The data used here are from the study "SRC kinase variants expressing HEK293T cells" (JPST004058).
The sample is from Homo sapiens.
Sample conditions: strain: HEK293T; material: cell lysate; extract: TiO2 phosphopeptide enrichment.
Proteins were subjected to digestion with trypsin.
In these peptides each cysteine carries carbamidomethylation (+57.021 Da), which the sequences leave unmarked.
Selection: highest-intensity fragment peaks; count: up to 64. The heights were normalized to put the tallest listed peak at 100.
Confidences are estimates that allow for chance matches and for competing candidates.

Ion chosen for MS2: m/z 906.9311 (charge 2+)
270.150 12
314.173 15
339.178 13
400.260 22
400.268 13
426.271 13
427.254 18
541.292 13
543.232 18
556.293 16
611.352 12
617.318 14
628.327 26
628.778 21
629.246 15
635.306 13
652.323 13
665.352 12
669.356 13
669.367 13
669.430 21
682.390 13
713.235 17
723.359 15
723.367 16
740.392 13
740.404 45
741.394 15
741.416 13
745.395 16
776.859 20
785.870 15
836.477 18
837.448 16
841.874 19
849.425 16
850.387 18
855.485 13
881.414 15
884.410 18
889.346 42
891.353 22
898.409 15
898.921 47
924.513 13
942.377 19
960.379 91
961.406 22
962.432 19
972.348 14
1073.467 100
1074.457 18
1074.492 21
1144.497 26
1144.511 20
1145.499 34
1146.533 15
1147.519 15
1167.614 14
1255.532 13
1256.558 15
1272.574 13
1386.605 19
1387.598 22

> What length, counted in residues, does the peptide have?
15 amino acid residues.

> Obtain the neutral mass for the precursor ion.
That works out to 1811.848 Da: (m/z − 1.00728) × 2.

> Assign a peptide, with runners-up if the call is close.
1. IEAINQAIANEY(ph)EVR (near certain)

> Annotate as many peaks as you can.
y6 at 889.346, y7 at 960.379, y8 at 1073.467, y9 at 1144.497, y10 at 1272.574, y11 at 1386.605, y13 2+ at 785.870, y14 2+ at 850.387, b3 at 314.173, b4 at 427.254, b5 at 541.292, b6 at 669.356, b7 at 740.392, b9 at 924.513, b11 at 1167.614, y7-H2O at 942.377, y10-NH3 at 1255.532, y13-H2O 2+ at 776.859, y14-NH3 2+ at 841.874, b6-NH3 at 652.323, b7-NH3 at 723.367, precursor-NH3 2+ at 898.409, y9 isotope at 1145.499, y11 isotope at 1387.598

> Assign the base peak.
The ion at m/z 1073.467 is y8, corresponding to the last 8 residues (IANEYEVR), charge 1+.

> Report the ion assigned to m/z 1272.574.
The peak at m/z 1272.574 is assigned to y10, which represents the last 10 residues (QAIANEYEVR), charge 1+.

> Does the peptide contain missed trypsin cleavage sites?
No.